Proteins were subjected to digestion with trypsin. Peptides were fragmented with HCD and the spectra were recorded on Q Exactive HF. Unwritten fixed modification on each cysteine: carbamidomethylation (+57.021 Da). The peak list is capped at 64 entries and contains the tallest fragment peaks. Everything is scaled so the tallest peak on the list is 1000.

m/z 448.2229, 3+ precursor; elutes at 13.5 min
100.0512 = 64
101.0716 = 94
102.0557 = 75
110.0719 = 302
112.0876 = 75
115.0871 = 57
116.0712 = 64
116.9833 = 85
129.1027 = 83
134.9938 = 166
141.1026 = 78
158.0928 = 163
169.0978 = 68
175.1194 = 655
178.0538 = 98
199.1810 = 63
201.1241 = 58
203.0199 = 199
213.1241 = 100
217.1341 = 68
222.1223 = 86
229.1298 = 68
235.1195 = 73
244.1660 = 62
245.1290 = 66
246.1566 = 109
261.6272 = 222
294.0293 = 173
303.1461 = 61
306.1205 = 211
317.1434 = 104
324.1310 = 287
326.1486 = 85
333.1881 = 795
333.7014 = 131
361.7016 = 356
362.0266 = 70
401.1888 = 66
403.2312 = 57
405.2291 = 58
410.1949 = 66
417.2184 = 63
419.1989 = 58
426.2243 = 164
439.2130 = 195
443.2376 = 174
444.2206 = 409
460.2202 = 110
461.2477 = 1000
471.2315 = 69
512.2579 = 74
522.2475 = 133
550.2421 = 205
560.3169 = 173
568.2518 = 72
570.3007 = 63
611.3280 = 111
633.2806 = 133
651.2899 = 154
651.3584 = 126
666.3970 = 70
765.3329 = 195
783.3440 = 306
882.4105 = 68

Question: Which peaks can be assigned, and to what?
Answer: 461.2477 -> y4, 333.1881 -> y3, 175.1194 -> y1, 444.2206 -> y4-NH3, 783.3440 -> b7, 110.0719 -> imm(H), 324.1310 -> b3, 306.1205 -> b3-H2O, 550.2421 -> b5-H2O, 439.2130 -> int(GHPF), 765.3329 -> b7-H2O, 443.2376 -> y4-H2O, 560.3169 -> y5, 158.0928 -> y1-NH3, 651.2899 -> b6-H2O, 460.2202 -> int(PFTN), 246.1566 -> y2, 101.0716 -> imm(Q), 222.1223 -> y4-H2O++, 326.1486 -> b6-H2O++, 102.0557 -> a1, 112.0876 -> imm(R-NH3), 235.1195 -> int(HP), 568.2518 -> b5, 217.1341 -> int(PF-CO), 229.1298 -> y2-NH3, 882.4105 -> b8, 245.1290 -> int(PF)

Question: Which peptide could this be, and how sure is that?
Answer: EGHPFTNVQSAR 0.99

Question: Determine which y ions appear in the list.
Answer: y1, y2, y3, y4 and y5.

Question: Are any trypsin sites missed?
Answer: None present.

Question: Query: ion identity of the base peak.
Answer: Assignment for m/z 461.2477: y4, i.e. the last 4 residues (QSAR), charge 1+.

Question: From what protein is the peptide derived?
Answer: Lcl C-terminal domain-containing protein (NITINOP_0132, A0A0S4KRZ4), residues 126 to 137.